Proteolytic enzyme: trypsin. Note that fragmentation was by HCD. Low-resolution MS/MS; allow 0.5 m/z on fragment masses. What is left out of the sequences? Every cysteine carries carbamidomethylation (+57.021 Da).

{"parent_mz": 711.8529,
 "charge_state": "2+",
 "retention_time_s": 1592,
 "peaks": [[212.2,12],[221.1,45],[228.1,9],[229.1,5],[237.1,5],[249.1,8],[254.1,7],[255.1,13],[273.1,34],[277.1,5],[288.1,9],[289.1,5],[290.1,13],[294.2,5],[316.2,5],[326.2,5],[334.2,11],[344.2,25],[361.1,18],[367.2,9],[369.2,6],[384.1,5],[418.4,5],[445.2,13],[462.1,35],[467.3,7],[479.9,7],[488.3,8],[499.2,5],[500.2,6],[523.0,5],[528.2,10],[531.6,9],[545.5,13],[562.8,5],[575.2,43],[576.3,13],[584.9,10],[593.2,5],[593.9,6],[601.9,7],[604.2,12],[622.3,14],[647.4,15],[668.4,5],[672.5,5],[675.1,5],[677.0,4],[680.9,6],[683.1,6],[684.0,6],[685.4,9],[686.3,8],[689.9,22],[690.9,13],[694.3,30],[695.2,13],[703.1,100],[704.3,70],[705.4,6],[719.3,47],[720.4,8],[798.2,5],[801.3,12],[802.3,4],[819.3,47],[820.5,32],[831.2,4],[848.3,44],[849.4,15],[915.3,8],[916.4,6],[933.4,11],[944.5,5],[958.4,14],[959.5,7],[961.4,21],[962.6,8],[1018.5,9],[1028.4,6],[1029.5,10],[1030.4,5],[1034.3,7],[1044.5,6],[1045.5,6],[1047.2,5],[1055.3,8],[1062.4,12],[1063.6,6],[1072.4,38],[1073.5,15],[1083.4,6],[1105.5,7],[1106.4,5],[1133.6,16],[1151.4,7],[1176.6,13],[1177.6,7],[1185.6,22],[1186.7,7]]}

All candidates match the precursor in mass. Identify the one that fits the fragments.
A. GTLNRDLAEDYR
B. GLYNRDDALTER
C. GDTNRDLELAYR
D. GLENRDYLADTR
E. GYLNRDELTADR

Answer: E
Tally of matched b and y ions: 4 for A, 9 for B, 2 for C, 7 for D and 19 for E.

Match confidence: 99%
Labelled peaks: 290.1 [y2] | 361.1 [y3] | 462.1 [y4] | 575.2 [y5] | 704.3 [y6] | 819.3 [y7] | 545.5 [y9^2] | 221.1 [b2] | 334.2 [b3] | 604.2 [b5] | 719.3 [b6] | 848.3 [b7] | 961.4 [b8] | 1062.4 [b9] | 1133.6 [b10] | 445.2 [y4-NH3] | 801.3 [y7-H2O] | 958.4 [y8-NH3] | 1072.4 [y9-NH3] | 316.2 [b3-H2O] | 831.2 [b7-NH3] | 1044.5 [b9-H2O] | 1045.5 [b9-NH3] | 933.4 [a8] | 1105.5 [a10] | 703.1 [precursor-H2O^2] | 705.4 [y6 M+1] | 720.4 [b6 M+1] | 820.5 [y7 M+1] | 849.4 [b7 M+1] | 959.5 [y8-NH3 M+1] | 962.6 [b8 M+1] | 1063.6 [b9 M+1] | 1073.5 [y9-NH3 M+1]